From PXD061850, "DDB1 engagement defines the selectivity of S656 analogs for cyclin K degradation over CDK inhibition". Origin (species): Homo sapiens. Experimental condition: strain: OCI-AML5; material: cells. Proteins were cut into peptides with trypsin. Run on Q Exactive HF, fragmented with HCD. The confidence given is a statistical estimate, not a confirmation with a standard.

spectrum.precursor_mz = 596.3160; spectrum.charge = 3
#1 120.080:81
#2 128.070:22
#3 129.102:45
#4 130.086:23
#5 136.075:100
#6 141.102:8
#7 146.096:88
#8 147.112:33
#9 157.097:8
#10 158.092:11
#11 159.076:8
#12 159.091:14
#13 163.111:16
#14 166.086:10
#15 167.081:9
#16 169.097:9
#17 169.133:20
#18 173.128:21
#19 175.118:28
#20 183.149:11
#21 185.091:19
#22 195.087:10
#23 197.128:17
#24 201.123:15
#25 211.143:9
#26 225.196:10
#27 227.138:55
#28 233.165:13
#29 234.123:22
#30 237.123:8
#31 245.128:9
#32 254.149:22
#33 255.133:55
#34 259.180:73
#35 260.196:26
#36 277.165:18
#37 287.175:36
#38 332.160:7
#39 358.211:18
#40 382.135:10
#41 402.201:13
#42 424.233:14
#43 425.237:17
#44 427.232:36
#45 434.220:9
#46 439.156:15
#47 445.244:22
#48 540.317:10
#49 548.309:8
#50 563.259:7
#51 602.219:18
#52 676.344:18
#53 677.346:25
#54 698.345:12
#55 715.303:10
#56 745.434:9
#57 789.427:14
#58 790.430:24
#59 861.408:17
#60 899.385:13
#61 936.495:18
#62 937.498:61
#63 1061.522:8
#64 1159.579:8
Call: [+26.0157]-IFASIAPSIYGHEDIK
Confidence: very likely
Modified residues: an acetaldehyde adduct on the N-terminus; Intensity explained: 40%; Bond coverage: 8 of 15; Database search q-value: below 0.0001; From protein: DNA replication licensing factor MCM2 (MCM2, P49736); Position in protein: 477-492; Order taken from the database: I1-F2, I5-P7, S8-I9, G11-D14
Fragment matches:
- y1+ +K, 147.112
- y2+ +I, 260.196
- y6+, 698.345
- y7+ +Y, 861.408
- y9+ +SI, 1061.522
- b2+ +[+26.0157]-IF, 287.175
- b3+ +A, 358.211
- b4+ +S, 445.244
- y1-H2O+, 129.102
- y1-NH3+, 130.086
- b4-H2O+, 427.232
- b5-H2O+, 540.317
- a2+, 259.180
- int HED, 382.135
- int GHED, 439.156
- immonium F, 120.080
- immonium Y, 136.075